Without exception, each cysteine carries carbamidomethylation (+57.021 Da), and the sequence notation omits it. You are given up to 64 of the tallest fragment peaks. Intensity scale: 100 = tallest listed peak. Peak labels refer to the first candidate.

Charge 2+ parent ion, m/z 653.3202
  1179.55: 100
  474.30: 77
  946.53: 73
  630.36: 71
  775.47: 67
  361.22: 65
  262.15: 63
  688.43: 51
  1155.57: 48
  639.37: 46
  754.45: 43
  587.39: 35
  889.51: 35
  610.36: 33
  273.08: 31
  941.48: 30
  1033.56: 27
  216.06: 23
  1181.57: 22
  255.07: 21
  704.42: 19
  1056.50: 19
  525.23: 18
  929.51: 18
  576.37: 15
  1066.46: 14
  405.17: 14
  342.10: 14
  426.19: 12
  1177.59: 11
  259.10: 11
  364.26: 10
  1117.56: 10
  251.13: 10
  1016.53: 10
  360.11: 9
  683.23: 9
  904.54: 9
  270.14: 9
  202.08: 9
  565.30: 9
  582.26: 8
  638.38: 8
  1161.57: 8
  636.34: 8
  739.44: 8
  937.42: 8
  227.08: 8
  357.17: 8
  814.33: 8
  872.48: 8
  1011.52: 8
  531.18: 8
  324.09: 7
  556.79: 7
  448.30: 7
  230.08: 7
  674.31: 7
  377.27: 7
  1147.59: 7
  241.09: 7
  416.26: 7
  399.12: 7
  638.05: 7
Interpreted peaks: 262.15 y2 | 361.22 y3 | 474.30 y4 | 587.39 y5 | 688.43 y6 | 775.47 y7 | 889.51 y8 | 946.53 y9 | 1033.56 y10 | 1147.59 y12 | 216.06 b2 | 273.08 b3 | 360.11 b4 | 531.18 b6 | 872.48 y8-NH3 | 929.51 y9-NH3 | 1016.53 y10-NH3 | 565.30 y12-H2O(2+) | 255.07 b3-H2O | 342.10 b4-H2O | 399.12 b5-H2O | 814.33 b9-H2O | 202.08 internal NS | 241.09 internal SGN-H2O | 259.10 internal SGN
Top hit: (carb)-DGGSGNSTIIVSR (99%)
Mods: carbamylation on the N-terminus
Elemental formula: C51H88N18O22
Precursor error: -4.8 ppm
Explained intensity: 49%
Taxon: Homo sapiens
Precursor neutral mass: 1304.626 Da
Order not fixed by the main ion series: S12-R13

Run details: Source organism: Homo sapiens. Experimental condition: strain: BT-474; material: cultured breast cancer cells; extract: full proteome, hydrophilic strong anion exchange fractionation; fraction: 4. Protease used: trypsin. Method used for fragmentation: HCD.